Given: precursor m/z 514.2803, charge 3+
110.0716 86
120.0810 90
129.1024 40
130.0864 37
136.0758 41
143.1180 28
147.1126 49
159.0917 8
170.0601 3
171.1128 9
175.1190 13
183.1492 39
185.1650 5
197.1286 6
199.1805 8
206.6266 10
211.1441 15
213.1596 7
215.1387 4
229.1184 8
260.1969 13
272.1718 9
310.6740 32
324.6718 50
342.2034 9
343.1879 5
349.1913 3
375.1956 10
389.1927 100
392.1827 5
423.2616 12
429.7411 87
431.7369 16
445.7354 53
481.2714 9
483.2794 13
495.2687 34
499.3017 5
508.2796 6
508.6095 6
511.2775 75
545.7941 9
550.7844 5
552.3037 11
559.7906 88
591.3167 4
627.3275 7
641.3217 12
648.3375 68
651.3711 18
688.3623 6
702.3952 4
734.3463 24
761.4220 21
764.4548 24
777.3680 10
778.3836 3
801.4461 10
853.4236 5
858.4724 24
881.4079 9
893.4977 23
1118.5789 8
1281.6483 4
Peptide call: RWPAHEIVEYLK
Probability correct: 0.99
Modified residues: none
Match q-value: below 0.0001
Species: Paracoccus denitrificans
Annotated peaks:
147.1126  y1
260.1969  y2
423.2616  y3
552.3037  y4
651.3711  y5
764.4548  y6
893.4977  y7
343.1879  b2
511.2775  b4
648.3375  b5
324.6718  b5^2+
389.1927  b6^2+
445.7354  b7^2+
495.2687  b8^2+
1118.5789  b9
559.7906  b9^2+
1281.6483  b10
641.3217  b10^2+
129.1024  y1-18
130.0864  y1-17
591.3167  y10-17^2+
550.7844  b9-18^2+
483.2794  a4
508.2796  p-18^3+
508.6095  p-17^3+
185.1650  int(IV-28)
213.1596  int(IV)
229.1184  int(VE)
342.2034  int(EIV)
392.1827  int(VEY)
110.0716  H immonium
136.0758  Y immonium
159.0917  W immonium

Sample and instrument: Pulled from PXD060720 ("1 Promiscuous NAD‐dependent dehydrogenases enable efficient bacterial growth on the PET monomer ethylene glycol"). Source organism: Paracoccus denitrificans SD1. Experimental condition: material: cells. Enzymatic digestion was performed using trypsin. How were the spectra acquired? On Orbitrap Exploris 480, using HCD.